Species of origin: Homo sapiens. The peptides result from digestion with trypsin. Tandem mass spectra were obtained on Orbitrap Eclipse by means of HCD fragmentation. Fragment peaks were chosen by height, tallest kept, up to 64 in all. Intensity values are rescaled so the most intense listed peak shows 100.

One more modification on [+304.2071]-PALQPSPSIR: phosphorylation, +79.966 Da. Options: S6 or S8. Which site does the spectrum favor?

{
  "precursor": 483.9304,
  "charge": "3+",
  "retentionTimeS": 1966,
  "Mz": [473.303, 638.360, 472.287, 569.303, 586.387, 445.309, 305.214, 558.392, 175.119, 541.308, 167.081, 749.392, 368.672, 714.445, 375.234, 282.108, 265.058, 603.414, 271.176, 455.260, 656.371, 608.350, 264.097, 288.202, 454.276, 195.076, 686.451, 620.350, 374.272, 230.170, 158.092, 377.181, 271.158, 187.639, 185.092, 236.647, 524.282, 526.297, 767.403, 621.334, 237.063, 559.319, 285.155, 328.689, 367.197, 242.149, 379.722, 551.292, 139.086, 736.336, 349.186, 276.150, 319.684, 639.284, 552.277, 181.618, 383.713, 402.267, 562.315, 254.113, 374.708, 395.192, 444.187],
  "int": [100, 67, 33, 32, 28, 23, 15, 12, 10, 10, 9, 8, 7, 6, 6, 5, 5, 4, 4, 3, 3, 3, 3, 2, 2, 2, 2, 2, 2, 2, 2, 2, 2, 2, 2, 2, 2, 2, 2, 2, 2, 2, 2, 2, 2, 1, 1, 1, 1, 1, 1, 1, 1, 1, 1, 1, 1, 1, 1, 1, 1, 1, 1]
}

So it is S6: [+304.2071]-PALQPS[+79.9663]PSIR. Judged by y4++ at 236.647, y3 at 375.234 and y4 at 472.287, the fit is to S6 and not to S8.

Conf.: 99%
Peak identities: 175.119: y1, 288.202: y2, 375.234: y3, 472.287: y4, 236.647: y4++, 639.284: y5, 736.336: y6, 368.672: y6++, 402.267: b1, 473.303: b2, 586.387: b3, 714.445: b4, 158.092: y1-NH3, 271.176: y2-NH3, 454.276: y4-H2O, 455.260: y4-NH3, 541.308: y5-H3PO4, 271.158: y5-H3PO4++, 638.360: y6-H3PO4, 319.684: y6-H3PO4++, 383.713: y7-H3PO4++, 374.272: a1, 445.309: a2, 558.392: a3, 686.451: a4, 167.081: internal PS-H2O, 185.092: internal PS, 237.063: internal PS[+79.9663]-CO, 242.149: internal LQ, 265.058: internal PS[+79.9663], 305.214: cleaved tag